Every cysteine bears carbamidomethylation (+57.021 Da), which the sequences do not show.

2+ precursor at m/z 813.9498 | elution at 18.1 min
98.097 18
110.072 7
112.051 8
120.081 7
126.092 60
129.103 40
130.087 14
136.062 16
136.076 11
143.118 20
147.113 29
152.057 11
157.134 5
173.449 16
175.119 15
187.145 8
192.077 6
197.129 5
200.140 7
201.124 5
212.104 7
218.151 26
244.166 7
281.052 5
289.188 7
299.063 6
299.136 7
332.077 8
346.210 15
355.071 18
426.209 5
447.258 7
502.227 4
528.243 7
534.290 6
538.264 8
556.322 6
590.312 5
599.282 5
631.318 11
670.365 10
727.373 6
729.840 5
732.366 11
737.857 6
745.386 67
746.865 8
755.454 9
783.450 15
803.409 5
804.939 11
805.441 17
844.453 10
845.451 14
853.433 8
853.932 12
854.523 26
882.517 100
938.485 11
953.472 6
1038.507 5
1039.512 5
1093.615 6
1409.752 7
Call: SRAAAVNIVPNSTGAAK [99%]
Theoretical neutral mass: 1625.8849 Da | Precursor error: +0.1 ppm | Explained intensity: 55% | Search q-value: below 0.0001 | Order not shown by the fragments: S1-V6, P10-N11
Peak assignments: y1-H2O = 129.103 | y1-NH3 = 130.087 | y1 = 147.113 | VP internal = 197.129 | y2-H2O = 200.140 | y2-NH3 = 201.124 | PN internal = 212.104 | y2 = 218.151 | y3 = 289.188 | PNS internal = 299.136 | y4 = 346.210 | y5 = 447.258 | PNSTGA internal = 528.243 | y6 = 534.290 | b6 = 556.322 | b7 = 670.365 | y8-H2O = 727.373 | y8 = 745.386 | a8 = 755.454 | b8 = 783.450 | precursor-H2O++ = 804.939 | precursor-NH3++ = 805.441 | y9 = 844.453 | a9 = 854.523 | b9 = 882.517 | b11 = 1093.615 | b15 = 1409.752

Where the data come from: Sample conditions: organism: mouse cecal microbiota; treatment: 100% U-13C glucose labelling; medium: deoxygenated M9 medium with 0.3 g/L sodium thioglycolate; setting: anaerobic incubation. Protein digestion was performed with trypsin. Acquired on Orbitrap Fusion Lumos with HCD.